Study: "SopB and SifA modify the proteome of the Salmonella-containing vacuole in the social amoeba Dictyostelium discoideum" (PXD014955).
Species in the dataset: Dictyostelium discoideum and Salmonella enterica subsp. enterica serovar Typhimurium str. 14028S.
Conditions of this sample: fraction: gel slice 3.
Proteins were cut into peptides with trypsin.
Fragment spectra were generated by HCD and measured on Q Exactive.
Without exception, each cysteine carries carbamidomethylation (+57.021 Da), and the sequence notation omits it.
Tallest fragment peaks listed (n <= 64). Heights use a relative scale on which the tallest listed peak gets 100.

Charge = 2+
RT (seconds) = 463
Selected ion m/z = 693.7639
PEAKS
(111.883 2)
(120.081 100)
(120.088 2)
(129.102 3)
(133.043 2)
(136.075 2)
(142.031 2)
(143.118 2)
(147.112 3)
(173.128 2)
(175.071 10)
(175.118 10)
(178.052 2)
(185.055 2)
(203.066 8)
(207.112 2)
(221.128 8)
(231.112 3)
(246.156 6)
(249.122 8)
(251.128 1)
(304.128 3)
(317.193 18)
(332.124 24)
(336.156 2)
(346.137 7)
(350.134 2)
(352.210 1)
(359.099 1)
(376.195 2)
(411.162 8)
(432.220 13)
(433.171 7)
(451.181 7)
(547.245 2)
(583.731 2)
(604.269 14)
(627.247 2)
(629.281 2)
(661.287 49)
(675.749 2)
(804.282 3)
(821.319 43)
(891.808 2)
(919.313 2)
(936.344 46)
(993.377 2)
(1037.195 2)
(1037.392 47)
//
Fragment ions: imm F (120.081); imm C(cam) (133.043); a(2) (175.071); y(1) (175.118); b(2)-H2O (185.055); b(2) (203.066); int(FT-CO) (221.128); int(FT-H2O) (231.112); y(2) (246.156); int(FT) (249.122); y(3) (317.193); b(3)-H2O (332.124); int(SFT) (336.156); b(3) (350.134); y(8)^2 (411.162); y(4) (432.220); b(4)-H2O (433.171); b(4) (451.181); y(5) (547.245); y(11)-H2O^2 (583.731); y(6) (604.269); y(12)-H2O^2 (627.247); y(7) (661.287); y(8) (821.319); y(9)-NH3 (919.313); y(9) (936.344); y(10) (1037.392)
Best hit: DSFTDCGGDDAAR
ID confidence: 0.99
Mass error: -1.5 ppm | Cleavages seen: 11 of 12 | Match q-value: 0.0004 | Source protein: Clustered mitochondria protein homolog (clua, O15818) | Protein positions: 484-496 | Species: Dictyostelium discoideum | Neutral mass: 1385.513 Da | Residues the ladder does not order: D1-S2